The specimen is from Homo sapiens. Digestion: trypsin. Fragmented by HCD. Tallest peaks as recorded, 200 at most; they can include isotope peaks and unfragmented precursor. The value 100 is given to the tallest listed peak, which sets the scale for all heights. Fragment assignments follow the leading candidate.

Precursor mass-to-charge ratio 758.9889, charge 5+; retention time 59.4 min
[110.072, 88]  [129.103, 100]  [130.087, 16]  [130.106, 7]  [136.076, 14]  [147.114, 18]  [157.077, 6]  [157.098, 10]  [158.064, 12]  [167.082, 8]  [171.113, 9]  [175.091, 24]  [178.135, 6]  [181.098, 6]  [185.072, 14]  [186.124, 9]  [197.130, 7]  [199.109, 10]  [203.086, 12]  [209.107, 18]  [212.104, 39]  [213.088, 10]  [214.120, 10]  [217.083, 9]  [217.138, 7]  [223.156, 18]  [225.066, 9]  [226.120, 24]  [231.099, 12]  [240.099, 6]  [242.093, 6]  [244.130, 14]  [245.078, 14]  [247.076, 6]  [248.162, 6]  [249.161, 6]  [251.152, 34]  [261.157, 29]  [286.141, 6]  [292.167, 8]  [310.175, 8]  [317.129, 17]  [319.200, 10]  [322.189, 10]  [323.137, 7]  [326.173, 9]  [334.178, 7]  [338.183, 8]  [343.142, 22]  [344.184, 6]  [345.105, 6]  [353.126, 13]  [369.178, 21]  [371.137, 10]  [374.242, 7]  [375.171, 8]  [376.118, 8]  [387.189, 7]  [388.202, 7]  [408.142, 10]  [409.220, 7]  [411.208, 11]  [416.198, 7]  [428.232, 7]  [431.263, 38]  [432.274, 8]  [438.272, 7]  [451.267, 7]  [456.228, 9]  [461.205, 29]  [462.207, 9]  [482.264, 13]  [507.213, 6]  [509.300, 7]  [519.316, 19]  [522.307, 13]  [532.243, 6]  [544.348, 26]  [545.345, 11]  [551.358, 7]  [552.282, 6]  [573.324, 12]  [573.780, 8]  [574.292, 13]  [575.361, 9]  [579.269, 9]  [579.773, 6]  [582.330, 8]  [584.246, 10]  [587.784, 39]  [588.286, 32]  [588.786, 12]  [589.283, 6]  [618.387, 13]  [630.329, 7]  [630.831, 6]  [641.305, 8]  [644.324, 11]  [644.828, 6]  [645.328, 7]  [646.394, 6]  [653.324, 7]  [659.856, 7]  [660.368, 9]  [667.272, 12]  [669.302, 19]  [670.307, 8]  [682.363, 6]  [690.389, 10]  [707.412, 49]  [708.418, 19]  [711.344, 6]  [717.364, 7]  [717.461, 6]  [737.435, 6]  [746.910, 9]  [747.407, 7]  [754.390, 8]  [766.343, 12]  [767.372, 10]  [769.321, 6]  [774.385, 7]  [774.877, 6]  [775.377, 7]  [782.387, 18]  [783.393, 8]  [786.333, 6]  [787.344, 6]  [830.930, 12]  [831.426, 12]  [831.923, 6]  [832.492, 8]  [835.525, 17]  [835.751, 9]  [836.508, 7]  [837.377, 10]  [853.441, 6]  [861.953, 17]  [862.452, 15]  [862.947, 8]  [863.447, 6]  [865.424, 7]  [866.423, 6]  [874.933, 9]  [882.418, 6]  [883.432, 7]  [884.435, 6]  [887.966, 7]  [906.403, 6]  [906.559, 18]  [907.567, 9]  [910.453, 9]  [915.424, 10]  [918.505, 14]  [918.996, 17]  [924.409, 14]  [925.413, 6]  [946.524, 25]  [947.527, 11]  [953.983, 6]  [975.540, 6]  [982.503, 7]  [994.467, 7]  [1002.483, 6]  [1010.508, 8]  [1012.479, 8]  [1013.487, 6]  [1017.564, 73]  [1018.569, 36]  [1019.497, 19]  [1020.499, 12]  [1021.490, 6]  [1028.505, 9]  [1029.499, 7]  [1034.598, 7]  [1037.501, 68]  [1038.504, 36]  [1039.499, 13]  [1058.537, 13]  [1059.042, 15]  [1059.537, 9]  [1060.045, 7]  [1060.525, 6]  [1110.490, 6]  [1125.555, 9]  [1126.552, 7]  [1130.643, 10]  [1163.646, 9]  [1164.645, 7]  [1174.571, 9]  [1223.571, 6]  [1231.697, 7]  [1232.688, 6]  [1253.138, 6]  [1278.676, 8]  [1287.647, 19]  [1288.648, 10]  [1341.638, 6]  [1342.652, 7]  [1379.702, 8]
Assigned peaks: y1 +K 147.114, y2 +N 261.157, y3 +L 374.242, y4 +G 431.263, y5 +L 544.348, y6 +Y 707.412, y9 +QAK 1034.598, y10 +E 1163.646, y10²⁺ 582.330, y11 +D 1278.676, y13²⁺ +LT 746.910, y15²⁺ +TE 861.953, y16²⁺ +L 918.505, b3 +KMD 375.171, b5 +EY 667.272, b6 +V 766.343, b7 +A 837.377, b8 +S 924.409, b9 +L 1037.501, b10 +H 1174.571, b10²⁺ 587.784, b11 +L 1287.647, b11²⁺ 644.324, y1-H2O 129.103, y1-NH3 130.087, y2-NH3 244.130, y6-NH3 690.389, y9-NH3 1017.564, y9-NH3²⁺ 509.300, y10-H2O²⁺ 573.324, y15-NH3²⁺ 853.441, b8-H2O 906.403, b9-H2O 1019.497, b10-NH3²⁺ 579.269, b15-H2O²⁺ 865.424, int VA 171.113, int PT-H2O 181.098, int PT 199.109, int TE-H2O 213.088, int TD 217.083, int LH-CO 223.156, int TE 231.099, int DE 245.078, int MD 247.076, int LH 251.152, int KY 292.167, int AHL 322.189, int LTE-H2O 326.173, int YVA 334.178, int SLH 338.183, int LTE 344.184, int MDE 376.118, int DEY 408.142, int ASLH 409.220, int SLHL 451.267, int PTFD 461.205, int DEYV 507.213, int PTFDA 532.243, int PTFDAH 669.302, Imm-H 110.072, Imm-Y 136.076, y1-H2O 13C 130.106, int PTFD 13C 462.207, b10-NH3²⁺ 13C 579.773, b10²⁺ 13C 588.286, b10²⁺ 13C2 588.786, b10²⁺ 13C3 589.283, b11²⁺ 13C 644.828, b11²⁺ 13C2 645.328, int PTFDAH 13C 670.307, y6 13C 708.418, y13²⁺ 13C 747.407, y15²⁺ 13C 862.452, y15²⁺ 13C2 862.947, y15²⁺ 13C3 863.447, b8 13C 925.413, y9-NH3 13C 1018.569, b9-H2O 13C 1020.499, b9 13C 1038.504, b9 13C2 1039.499, y10 13C 1164.645, b11 13C 1288.648
Leading candidate: KMDEYVASLHLPTFDAHLTELTDEQAKYLGLNK
Est. probability: 99%
Modified residues: none; Formula: C170H264N42O54S; Calculated monoisotopic mass: 3789.8924 Da; Protein's organism: Homo sapiens; Neutral mass: 3789.908 Da